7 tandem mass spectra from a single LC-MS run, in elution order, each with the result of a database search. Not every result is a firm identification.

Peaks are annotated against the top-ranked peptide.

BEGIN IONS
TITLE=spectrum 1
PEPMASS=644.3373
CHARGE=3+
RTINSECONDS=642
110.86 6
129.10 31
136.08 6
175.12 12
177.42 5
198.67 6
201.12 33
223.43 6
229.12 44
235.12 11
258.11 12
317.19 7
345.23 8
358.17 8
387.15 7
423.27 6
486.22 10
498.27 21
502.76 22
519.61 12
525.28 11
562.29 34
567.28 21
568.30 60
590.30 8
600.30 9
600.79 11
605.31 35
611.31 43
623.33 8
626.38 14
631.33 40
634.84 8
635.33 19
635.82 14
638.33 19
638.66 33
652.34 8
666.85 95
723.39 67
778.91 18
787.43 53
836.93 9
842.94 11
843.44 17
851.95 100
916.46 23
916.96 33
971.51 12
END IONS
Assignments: 175.12 = y1; 201.12 = a2; 229.12 = b2; 258.11 = internal EQ; 345.23 = y3; 358.17 = b3; 387.15 = internal EEQ; 486.22 = b4; 502.76 = y9^2+; 525.28 = y14^3+; 567.28 = y10^2+; 568.30 = y15^3+; 611.31 = y16^3+; 631.33 = y11^2+; 638.33 = p-H2O^3+; 638.66 = p-NH3^3+; 652.34 = b6-H2O; 666.85 = y12^2+; 723.39 = y13^2+; 778.91 = y14-NH3^2+; 787.43 = y14^2+; 842.94 = y15-H2O^2+; 843.44 = y15-NH3^2+; 851.95 = y15^2+; 916.46 = y16^2+; 916.96 = y16^2+ iso1
Proposed sequence: VEEQLAKEGTSREELGR - almost certain
Formula: C79H135N25O31
Theoretical neutral mass: 1929.9756 Da
Bonds covered: 10 of 16
Protein's organism: Acididesulfobacillus acetoxydans
Precursor neutral mass: 1929.990 Da

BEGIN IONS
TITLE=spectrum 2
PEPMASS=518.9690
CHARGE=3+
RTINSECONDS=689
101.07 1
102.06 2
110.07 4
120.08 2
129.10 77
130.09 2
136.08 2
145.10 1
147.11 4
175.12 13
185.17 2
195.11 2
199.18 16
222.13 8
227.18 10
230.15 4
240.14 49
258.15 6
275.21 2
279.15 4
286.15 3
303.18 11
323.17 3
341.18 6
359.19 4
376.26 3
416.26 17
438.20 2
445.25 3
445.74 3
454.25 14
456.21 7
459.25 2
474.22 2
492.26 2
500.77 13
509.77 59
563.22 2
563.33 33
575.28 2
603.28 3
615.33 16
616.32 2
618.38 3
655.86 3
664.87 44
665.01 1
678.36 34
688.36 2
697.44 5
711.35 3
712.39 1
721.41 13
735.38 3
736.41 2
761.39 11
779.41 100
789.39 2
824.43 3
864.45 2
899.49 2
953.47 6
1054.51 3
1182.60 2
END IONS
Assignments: 102.06 = imm(E); 129.10 = y1-H2O; 130.09 = y1-NH3; 147.11 = y1; 199.18 = a2; 227.18 = b2; 275.21 = y2; 376.26 = y3; 615.33 = y11^2+; 618.38 = y5; 655.86 = y12-H2O^2+; 664.87 = y12^2+; 721.41 = y13^2+
Proposed sequence: ILVGGREPDIETKK - almost certain
Formula: C68H119N19O22
Theoretical neutral mass: 1553.8777 Da
Bonds covered: 7 of 13
Protein's organism: Acididesulfobacillus acetoxydans
Precursor neutral mass: 1553.885 Da

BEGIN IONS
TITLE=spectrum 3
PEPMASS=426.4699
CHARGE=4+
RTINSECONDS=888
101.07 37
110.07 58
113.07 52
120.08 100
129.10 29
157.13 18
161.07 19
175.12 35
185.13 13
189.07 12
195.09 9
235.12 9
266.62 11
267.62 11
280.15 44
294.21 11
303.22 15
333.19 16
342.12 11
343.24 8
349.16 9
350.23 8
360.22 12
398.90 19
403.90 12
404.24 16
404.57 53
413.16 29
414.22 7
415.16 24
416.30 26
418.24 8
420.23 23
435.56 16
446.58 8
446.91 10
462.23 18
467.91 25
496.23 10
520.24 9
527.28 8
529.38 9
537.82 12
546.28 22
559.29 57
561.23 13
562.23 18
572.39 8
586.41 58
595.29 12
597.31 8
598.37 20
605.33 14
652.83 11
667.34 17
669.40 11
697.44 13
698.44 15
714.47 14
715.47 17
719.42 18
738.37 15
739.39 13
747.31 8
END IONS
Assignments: 101.07 = imm(Q); 110.07 = imm(H); 120.08 = imm(F); 129.10 = y1-H2O; 161.07 = a2; 189.07 = b2; 303.22 = y2; 349.16 = internal PHN; 435.56 = y11^3+; 467.91 = y12^3+; 527.28 = y9^2+; 652.83 = y11^2+
Proposed sequence: GMLPHNSLGAQM(ox)FRK - highly likely
Formula: C73H119N23O20S2
Theoretical neutral mass: 1701.8443 Da
Bonds covered: 5 of 14
Protein's organism: Acididesulfobacillus acetoxydans
Precursor neutral mass: 1701.850 Da
Looks chimeric with: HGM(ox)AFQGLLKR (3+), giving 175.12 = y1; 195.09 = b2; 342.12 = b3; 413.16 = b4; 416.30 = y3; 529.38 = y4; 586.41 = y5; 714.47 = y6

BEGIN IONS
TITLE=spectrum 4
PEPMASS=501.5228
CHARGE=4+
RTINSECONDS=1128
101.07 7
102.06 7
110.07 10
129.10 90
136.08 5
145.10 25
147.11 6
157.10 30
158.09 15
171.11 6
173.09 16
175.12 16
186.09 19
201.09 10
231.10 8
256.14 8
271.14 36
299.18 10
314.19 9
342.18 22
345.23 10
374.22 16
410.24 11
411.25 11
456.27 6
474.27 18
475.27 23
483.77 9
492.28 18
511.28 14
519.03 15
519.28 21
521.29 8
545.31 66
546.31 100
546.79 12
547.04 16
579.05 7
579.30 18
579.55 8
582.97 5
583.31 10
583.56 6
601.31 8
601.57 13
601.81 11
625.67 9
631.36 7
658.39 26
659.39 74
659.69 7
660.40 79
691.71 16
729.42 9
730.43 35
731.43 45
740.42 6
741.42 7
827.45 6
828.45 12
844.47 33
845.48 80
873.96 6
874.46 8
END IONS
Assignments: 101.07 = imm(Q); 102.06 = imm(E); 110.07 = imm(H); 129.10 = y1-H2O; 147.11 = y1; 171.11 = b2; 299.18 = y8^3+; 483.77 = y9^2+
Proposed sequence: VATHVTEADIAEQHIGIAK - about even
Precursor neutral mass: 2002.062 Da
Looks chimeric with: GVNALAEAVR (2+), giving 157.10 = b2; 175.12 = y1; 271.14 = b3; 342.18 = b4; 345.23 = y3; 545.31 = y5; 658.39 = y6; 729.42 = y7

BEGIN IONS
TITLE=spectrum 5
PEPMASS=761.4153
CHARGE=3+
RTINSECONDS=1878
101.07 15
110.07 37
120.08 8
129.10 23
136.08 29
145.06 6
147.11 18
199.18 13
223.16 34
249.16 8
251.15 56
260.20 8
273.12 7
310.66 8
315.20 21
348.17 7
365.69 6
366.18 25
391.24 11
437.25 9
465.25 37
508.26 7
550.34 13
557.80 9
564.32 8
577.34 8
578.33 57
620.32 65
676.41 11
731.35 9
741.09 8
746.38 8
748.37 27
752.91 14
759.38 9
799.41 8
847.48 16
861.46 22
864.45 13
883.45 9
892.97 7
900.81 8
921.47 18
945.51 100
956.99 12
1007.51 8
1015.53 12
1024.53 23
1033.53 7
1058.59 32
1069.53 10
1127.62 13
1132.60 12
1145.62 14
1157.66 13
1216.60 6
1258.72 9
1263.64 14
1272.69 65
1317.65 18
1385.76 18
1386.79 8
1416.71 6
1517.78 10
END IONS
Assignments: 101.07 = imm(Q); 120.08 = imm(F); 136.08 = imm(Y); 199.18 = a2; 310.66 = y5^2+; 365.69 = y6-H2O^2+; 366.18 = y6-NH3^2+; 564.32 = b11-H2O^2+; 620.32 = y5; 731.35 = y6-NH3; 748.37 = y6; 861.46 = y7; 945.51 = b17-NH3^2+; 1007.51 = y8-NH3; 1024.53 = y8; 1058.59 = b10; 1127.62 = b11-H2O; 1145.62 = b11; 1258.72 = b12
Proposed sequence: LISYKEIPGGSIYIQPFSNR - highly likely
Formula: C106H164N26O30
Theoretical neutral mass: 2281.2107 Da
Bonds covered: 6 of 19
Protein's organism: Acididesulfobacillus acetoxydans
Precursor neutral mass: 2281.224 Da
Looks chimeric with: HLDVLPGDVSVMLK (2+), giving 147.11 = y1; 251.15 = b2; 260.20 = y2; 391.24 = y3; 465.25 = b4; 577.34 = y5; 578.33 = b5; 676.41 = y6; 1132.60 = b11; 1157.66 = y11; 1263.64 = b12; 1272.69 = y12

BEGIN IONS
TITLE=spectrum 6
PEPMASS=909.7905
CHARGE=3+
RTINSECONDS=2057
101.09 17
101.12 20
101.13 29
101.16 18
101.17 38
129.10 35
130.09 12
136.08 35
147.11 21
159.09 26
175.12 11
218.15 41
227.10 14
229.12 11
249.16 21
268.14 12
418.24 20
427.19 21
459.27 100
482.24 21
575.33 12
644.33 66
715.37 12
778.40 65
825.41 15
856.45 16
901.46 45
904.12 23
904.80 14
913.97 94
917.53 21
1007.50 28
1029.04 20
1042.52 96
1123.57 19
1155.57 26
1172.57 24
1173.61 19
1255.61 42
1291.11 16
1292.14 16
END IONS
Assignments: 129.10 = y1-H2O; 130.09 = y1-NH3; 136.08 = imm(Y); 147.11 = y1; 159.09 = imm(W); 218.15 = y2; 227.10 = internal PE; 229.12 = internal DL; 418.24 = y4; 427.19 = internal PEAE; 482.24 = b4; 575.33 = b10^2+; 644.33 = y6; 715.37 = y7; 778.40 = b14^2+; 856.45 = b16^2+; 901.46 = y8; 904.12 = p-NH3^3+; 913.97 = b17^2+; 1042.52 = b19^2+; 1123.57 = y21^2+; 1155.57 = b21^2+; 1172.57 = y11; 1255.61 = b23^2+
Proposed sequence: (pyro)-QRVDLVAREVYGADGVDWAPEAEAK - highly likely
Formula: C120H183N33O40
Theoretical neutral mass: 2726.3300 Da
Bonds covered: 10 of 24
Protein's organism: Acididesulfobacillus acetoxydans
Precursor neutral mass: 2726.350 Da

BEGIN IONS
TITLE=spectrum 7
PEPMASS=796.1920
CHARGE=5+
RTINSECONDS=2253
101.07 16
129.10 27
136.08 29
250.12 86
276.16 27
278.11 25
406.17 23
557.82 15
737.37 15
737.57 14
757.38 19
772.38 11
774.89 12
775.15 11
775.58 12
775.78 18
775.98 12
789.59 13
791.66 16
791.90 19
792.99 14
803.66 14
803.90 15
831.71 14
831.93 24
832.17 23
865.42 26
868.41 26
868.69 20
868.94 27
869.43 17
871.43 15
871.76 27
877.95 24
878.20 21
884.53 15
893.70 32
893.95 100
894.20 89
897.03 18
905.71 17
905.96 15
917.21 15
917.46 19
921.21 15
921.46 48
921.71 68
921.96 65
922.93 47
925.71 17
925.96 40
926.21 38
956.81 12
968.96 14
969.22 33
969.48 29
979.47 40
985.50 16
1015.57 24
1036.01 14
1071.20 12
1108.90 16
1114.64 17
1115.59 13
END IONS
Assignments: 101.07 = imm(Q); 129.10 = y1-H2O; 136.08 = imm(Y); 250.12 = a2; 276.16 = y2; 278.11 = b2; 406.17 = b3; 871.43 = b23^3+; 871.76 = b23^3+ iso1; 956.81 = y26^3+
Proposed sequence: NYQTM(ox)LDLNAGKGPVYMRTEEAIANLAKQYEGDEK - less likely; or NYQTMLDLNAGKGPVYM(ox)RTEEAIANLAKQYEGDEK - less likely
Same sequence; the site is what is uncertain.
Precursor neutral mass: 3975.924 Da

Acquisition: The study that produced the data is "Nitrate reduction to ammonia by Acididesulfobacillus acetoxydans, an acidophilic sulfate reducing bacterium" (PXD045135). This one is from Acididesulfobacillus acetoxydans. The sample: strain: DSM 29876; material: cells; medium: anoxic basal medium with glycerol and yeast extract; time: mid-exponential phase; treatment: sulfate as electron acceptor (20 mM sulfate). Enzyme: trypsin. How were the spectra acquired? On Orbitrap Exploris 480, using HCD.